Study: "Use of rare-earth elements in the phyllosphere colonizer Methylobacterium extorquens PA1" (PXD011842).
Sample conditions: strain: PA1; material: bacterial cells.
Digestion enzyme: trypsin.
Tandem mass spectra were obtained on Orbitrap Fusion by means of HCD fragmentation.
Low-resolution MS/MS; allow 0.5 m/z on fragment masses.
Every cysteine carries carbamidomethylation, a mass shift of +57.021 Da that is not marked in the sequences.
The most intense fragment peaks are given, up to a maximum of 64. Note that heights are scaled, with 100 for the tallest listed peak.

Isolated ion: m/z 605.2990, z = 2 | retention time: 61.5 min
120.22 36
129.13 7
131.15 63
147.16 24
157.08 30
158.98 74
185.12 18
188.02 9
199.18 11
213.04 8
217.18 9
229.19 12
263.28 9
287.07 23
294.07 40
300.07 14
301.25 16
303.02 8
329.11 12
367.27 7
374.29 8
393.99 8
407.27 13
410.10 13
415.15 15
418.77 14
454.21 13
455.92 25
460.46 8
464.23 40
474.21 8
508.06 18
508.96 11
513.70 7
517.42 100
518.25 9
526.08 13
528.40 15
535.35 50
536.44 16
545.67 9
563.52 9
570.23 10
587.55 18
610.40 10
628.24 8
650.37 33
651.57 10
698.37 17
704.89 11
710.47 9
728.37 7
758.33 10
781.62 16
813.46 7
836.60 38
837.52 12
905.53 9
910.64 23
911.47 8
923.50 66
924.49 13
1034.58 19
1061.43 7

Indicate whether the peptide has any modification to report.
No, there is none to report.

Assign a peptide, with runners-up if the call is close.
* SAQSWGEGLFK, probability 99%

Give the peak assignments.
mz,ion
147.16,y1
294.07,y2
407.27,y3
464.23,y4
650.37,y6
836.60,y7
418.77,y7^2+
923.50,y8
287.07,b3
374.29,b4
129.13,y1-H2O
905.53,y8-H2O
517.42,y9-H2O^2+
728.37,b7-H2O
131.15,a2
120.22,imm. F
837.52,y7 iso1
924.49,y8 iso1

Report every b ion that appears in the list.
b3 and b4.

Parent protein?
Acetyl-CoA C-acetyltransferase (KEC54_17890, A0AAX3WCM6), residues 177 to 187; the same sequence is also encoded elsewhere (other genes: 1).